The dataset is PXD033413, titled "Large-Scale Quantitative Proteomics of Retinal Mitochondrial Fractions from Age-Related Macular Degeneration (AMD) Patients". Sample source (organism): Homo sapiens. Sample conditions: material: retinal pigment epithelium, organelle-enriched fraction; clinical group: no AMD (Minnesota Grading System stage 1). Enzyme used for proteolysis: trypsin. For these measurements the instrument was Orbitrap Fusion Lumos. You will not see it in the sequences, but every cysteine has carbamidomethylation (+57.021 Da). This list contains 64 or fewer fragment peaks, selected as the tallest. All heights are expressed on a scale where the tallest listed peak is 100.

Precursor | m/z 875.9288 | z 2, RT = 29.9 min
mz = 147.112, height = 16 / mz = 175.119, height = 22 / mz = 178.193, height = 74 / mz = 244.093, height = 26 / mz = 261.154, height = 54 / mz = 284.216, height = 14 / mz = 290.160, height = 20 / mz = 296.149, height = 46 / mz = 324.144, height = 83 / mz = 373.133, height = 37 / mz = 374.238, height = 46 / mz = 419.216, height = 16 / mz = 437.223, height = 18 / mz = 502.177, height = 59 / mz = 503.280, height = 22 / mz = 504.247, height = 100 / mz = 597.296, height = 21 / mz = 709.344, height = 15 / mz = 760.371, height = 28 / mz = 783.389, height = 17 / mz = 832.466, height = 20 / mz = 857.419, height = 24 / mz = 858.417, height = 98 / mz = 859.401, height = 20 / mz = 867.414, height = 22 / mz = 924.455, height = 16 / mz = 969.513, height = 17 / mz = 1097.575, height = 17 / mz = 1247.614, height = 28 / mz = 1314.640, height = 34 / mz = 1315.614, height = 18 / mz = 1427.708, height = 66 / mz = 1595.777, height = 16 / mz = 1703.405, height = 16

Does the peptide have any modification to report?
No, none.

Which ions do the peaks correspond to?
147.11 y1+, 504.25 y4+, 832.47 y7+, 969.51 y8+, 1097.58 y10+, 1427.71 y13+, 324.14 b2+, 437.22 b3+, 1247.61 b11+, 1595.78 y14-H2O+, 419.22 b3-H2O+, 296.15 a2+, 867.41 p-NH3++

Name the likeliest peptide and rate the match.
HWIGCGAHLSKPMEK
Probability: 99%